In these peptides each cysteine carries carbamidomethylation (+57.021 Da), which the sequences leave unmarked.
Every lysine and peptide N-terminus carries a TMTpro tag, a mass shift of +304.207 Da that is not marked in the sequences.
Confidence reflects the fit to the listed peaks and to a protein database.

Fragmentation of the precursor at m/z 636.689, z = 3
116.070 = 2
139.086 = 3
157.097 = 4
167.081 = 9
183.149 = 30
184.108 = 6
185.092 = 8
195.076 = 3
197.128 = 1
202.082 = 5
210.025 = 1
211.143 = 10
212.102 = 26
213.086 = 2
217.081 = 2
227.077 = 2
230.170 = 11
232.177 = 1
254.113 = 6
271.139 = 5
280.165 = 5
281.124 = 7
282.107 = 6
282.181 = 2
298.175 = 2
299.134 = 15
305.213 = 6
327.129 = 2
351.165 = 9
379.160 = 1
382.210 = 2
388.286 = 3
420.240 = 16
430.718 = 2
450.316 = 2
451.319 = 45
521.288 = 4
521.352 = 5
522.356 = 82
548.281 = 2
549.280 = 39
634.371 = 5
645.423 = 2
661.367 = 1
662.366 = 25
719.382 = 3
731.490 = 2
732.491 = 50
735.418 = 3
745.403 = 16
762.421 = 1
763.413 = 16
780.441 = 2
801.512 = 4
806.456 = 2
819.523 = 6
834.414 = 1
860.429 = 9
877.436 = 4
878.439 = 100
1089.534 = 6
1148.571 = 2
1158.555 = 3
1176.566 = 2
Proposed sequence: DELTDPNSPLAK, probability 0.99
Chemical formula: C71[13C]14H140N16[15N]4O28
Calculated monoisotopic mass: 1907.0497 Da
Intensity explained: 87%
Measured neutral mass: 1907.045 Da
Residues the ladder does not order: P6-N7, P9-L10
What each peak is:
157.097  int. SP-CO
167.081  int. SP-H2O
183.149  int. PL-CO
184.108  int. PN-CO
185.092  int. SP
202.082  int. NS
211.143  int. PL
212.102  int. PN
213.086  int. DP
217.081  int. TD
280.165  int. SPL-H2O
281.124  int. PNS-H2O
282.181  int. PLA
298.175  int. SPL
299.134  int. PNS
305.213  whole tag
327.129  int. DPN
420.240  b1
451.319  y1
521.288  a2
522.356  y2
549.280  b2
634.371  a3
662.366  b3
732.491  y4
735.418  a4
745.403  b4-H2O
763.413  b4
801.512  y5-H2O
819.523  y5
860.429  b5-H2O
878.439  b5
1089.534  b7
1148.571  a8
1158.555  b8-H2O
1176.566  b8

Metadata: Proteolysis was carried out with trypsin. Data were collected on Orbitrap Exploris 480. The software merged each recognised isotope cluster into one peak at charge 1.